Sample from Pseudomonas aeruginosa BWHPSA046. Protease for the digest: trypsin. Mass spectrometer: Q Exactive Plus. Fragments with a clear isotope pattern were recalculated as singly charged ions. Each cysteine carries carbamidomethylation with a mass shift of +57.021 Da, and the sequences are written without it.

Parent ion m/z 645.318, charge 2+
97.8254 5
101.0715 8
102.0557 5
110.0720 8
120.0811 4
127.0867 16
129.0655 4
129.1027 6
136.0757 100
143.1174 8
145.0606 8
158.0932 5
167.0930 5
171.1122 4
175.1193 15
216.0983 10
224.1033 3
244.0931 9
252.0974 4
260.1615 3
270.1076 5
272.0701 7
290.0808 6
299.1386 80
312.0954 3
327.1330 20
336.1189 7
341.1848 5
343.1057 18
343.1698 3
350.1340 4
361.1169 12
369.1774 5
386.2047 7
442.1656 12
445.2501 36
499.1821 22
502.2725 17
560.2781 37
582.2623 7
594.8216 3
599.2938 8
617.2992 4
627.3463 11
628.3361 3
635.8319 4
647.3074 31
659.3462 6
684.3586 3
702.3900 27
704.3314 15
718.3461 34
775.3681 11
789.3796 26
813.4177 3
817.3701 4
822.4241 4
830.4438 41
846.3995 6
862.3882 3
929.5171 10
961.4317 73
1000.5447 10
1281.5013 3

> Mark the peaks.
y1 +R: 175.1193
y6: 702.3900
y7 +Q: 830.4438
y8 +V: 929.5171
b2 +EC: 290.0808
b3 +A: 361.1169
y1-NH3: 158.0932
y5-NH3: 628.3361
y7-NH3: 813.4177
b2-H2O: 272.0701
b3-H2O: 343.1057
a1: 102.0557
Imm-Q: 101.0715

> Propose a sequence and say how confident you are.
ECAVQGTLQQR
Conf.: 0.99